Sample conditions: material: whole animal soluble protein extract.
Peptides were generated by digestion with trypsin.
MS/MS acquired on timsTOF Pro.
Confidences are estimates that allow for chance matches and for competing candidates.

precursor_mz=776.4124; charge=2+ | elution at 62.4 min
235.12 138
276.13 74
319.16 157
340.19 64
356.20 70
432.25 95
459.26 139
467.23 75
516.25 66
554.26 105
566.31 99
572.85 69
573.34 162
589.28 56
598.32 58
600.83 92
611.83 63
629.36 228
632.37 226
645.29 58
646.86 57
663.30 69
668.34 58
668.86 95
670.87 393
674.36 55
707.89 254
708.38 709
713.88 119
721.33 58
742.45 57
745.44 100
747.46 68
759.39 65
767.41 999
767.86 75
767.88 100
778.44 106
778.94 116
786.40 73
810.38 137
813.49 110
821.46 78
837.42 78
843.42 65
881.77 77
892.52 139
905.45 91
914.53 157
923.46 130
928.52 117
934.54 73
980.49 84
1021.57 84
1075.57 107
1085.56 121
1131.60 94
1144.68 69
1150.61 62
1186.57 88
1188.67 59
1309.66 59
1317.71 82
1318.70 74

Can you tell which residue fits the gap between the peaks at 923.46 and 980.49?
Peak-to-peak difference 57.03; matches glycine (G), residue mass 57.02.

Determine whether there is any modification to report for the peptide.
The answer is no.

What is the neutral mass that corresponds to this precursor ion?
With 1.00728 as the proton mass, (m/z − 1.00728) × 2 = 1550.810 Da.

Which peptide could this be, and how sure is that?
HPELFDALGISQPK
Confidence in the match: confident
Other contenders: none found

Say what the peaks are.
| m/z | ion |
|---|---|
| 459.26 | y4 |
| 629.36 | y6 |
| 742.45 | y7 |
| 813.49 | y8 |
| 928.52 | y9 |
| 1075.57 | y10 |
| 1188.67 | y11 |
| 1317.71 | y12 |
| 707.89 | y13++ |
| 235.12 | b2 |
| 810.38 | b7 |
| 923.46 | b8 |
| 980.49 | b9 |
| 721.33 | b6-H2O |
| 905.45 | b8-H2O |
| 767.41 | p-H2O++ |
| 340.19 | internal-PEL |

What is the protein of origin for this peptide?
26S proteasome regulatory subunit 8 (EDS130_LOCUS38375, A0A815NLG1, Adineta ricciae), residues 1148 to 1161 (other genes whose proteins hold it: 12).